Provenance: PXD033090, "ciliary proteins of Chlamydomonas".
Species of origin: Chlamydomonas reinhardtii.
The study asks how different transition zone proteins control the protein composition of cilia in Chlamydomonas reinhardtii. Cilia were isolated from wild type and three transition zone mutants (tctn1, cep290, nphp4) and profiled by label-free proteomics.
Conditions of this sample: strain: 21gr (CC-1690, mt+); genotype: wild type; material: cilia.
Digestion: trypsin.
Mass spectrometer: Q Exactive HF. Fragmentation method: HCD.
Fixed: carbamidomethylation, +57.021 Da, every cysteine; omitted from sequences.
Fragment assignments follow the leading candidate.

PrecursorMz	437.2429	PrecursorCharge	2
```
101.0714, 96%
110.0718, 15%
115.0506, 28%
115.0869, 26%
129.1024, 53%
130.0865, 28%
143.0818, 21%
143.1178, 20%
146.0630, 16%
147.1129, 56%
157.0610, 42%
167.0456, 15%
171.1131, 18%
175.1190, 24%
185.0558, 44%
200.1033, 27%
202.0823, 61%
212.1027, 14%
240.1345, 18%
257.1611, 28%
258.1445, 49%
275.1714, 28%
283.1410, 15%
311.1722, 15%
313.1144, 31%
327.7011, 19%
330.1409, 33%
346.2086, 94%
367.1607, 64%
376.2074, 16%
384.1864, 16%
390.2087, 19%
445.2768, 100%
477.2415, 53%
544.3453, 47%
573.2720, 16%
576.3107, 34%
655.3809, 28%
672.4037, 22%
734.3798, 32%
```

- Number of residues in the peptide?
  8 residues long.

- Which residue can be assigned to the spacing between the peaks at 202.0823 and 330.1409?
  Subtraction gives 128.0586, which matches the residue mass of glutamine (Q) (128.0586).

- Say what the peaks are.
    445.2768 y4
  101.0714 Q immonium
  346.2086 y3
  202.0823 b2
  147.1129 y1
  129.1024 y1-H2O
  258.1445 y2-NH3
  544.3453 y5
  185.0558 b2-NH3
  330.1409 b3
  313.1144 b3-NH3
  257.1611 y2-H2O
  275.1714 y2
  655.3809 y6-NH3
  130.0865 y1-NH3
  200.1033 internal-AQ
  672.4037 y6
  143.1178 internal-VA-CO
  171.1131 internal-VA

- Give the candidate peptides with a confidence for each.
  {"SNQVVAQK": "near certain"}

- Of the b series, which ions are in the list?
  b2 and b3.

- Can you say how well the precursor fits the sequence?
  The error is -0.4 ppm, given a calculated m/z of 437.2431.